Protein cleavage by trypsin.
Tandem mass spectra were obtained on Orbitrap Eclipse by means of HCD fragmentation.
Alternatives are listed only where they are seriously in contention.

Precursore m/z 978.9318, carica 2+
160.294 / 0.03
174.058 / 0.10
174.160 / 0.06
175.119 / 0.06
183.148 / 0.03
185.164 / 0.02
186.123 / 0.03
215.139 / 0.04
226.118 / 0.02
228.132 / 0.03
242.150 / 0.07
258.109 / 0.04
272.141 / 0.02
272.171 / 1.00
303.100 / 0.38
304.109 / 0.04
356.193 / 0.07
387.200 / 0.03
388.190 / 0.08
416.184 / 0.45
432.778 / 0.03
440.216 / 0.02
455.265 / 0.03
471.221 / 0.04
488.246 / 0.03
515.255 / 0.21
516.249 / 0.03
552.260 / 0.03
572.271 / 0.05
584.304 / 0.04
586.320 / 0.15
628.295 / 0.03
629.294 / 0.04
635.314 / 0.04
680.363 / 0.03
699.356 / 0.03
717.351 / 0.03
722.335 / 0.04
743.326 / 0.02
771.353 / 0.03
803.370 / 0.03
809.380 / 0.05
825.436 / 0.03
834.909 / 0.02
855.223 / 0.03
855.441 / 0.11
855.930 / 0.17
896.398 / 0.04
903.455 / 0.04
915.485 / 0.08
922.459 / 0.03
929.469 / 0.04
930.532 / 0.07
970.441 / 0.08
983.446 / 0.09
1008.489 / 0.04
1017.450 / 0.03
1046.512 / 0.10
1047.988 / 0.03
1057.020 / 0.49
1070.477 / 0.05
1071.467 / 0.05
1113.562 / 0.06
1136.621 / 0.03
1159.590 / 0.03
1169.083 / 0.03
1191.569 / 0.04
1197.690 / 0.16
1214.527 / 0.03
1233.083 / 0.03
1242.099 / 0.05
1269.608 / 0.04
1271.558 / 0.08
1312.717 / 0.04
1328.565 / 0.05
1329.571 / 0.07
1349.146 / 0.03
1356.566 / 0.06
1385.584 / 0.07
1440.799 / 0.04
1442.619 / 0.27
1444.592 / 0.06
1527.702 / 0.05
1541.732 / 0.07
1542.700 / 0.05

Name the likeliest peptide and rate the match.
(ac)-MELVGGGGGSSSSSSFTDPR (prob. 99%)

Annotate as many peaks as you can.
- b1, 174.058
- y1, 175.119
- y2, 272.171
- b2, 303.100
- y3, 387.200
- a3, 388.190
- b3, 416.184
- y4-NH3, 471.221
- y4, 488.246
- b4, 515.255
- b5, 572.271
- b6, 629.294
- y5, 635.314
- y6, 722.335
- b8, 743.326
- y17(2+), 771.353
- y7, 809.380
- y8, 896.398
- y9, 983.446
- y10, 1070.477
- y12, 1214.527
- y13, 1271.558
- y14, 1328.565
- y14+i, 1329.571
- y15, 1385.584
- y16, 1442.619
Likely co-fragmented peptide: LQNVEQLPPDEIKELC(cam)QSVMPAGVDK, charge 3, m/z 979.83; its peaks: b2 242.150, b3 356.193, b5 584.304, y6 586.320, y9 903.455